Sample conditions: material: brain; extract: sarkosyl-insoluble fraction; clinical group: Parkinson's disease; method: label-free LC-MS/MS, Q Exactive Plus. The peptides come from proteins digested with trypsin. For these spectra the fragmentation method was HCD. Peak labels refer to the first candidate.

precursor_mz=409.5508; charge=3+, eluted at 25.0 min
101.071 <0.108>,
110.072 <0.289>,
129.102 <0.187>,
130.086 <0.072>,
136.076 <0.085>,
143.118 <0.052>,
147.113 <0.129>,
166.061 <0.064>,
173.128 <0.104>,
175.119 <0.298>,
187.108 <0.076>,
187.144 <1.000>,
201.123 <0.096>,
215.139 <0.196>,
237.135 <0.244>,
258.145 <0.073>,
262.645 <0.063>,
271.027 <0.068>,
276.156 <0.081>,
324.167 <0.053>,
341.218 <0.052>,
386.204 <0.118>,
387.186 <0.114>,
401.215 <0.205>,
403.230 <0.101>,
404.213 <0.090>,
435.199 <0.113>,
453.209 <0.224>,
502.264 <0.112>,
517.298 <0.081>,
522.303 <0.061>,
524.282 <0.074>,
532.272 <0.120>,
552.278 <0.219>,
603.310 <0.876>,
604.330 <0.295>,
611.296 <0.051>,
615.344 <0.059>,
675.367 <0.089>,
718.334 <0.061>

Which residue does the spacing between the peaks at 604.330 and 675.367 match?
gap=71.037; residue=alanine (A); residue mass=71.037

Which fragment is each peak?
147.113  y_1 +K
276.156  y_2 +E
404.213  y_3 +Q
517.298  y_4 +L
604.330  y_5 +S
675.367  y_6 +A
237.135  b_2 +VH
324.167  b_3 +S
453.209  b_4 +E
552.278  b_5 +V
129.102  y_1-H2O
130.086  y_1-NH3
258.145  y_2-H2O
386.204  y_3-H2O
387.186  y_3-NH3
435.199  b_4-H2O
524.282  a_5
101.071  immonium Q
110.072  immonium H

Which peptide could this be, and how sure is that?
VHSEVASLQEK
Certainty: firm, 99%